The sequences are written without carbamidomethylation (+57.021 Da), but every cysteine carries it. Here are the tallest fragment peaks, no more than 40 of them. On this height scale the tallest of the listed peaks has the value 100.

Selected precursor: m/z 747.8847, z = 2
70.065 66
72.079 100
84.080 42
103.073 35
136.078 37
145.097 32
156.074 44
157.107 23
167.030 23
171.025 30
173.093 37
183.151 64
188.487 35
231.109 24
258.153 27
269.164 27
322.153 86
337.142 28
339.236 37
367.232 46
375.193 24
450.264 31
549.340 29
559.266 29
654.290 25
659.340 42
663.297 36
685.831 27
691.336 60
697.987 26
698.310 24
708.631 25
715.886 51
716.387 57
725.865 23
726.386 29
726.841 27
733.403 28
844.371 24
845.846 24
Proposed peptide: LPGVTVYLSQDM[Oxidation]R, 0.90
PTMs: oxidation on M12 | Formula: C65H107N17O21S | Calculated monoisotopic mass: 1493.7548 Da | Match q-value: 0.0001 | Precursor neutral mass: 1493.755 Da
Fragment ions: immonium P (70.065); immonium V (72.079); immonium Y (136.078); y1-H2O (157.107); a2 (183.151); y2 (322.153); b4 (367.232); b5-H2O (450.264); b6-H2O (549.340); y12-CH4SO²⁺ (659.340); y12²⁺ (691.336); precursor-CH4SO²⁺ (715.886); precursor-CH4SO²⁺ iso1 (716.387)

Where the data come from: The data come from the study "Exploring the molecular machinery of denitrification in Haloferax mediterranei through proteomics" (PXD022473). Sample species: Haloferax mediterranei ATCC 33500. Enzymatic digestion was performed using trypsin. Fragmented using CID.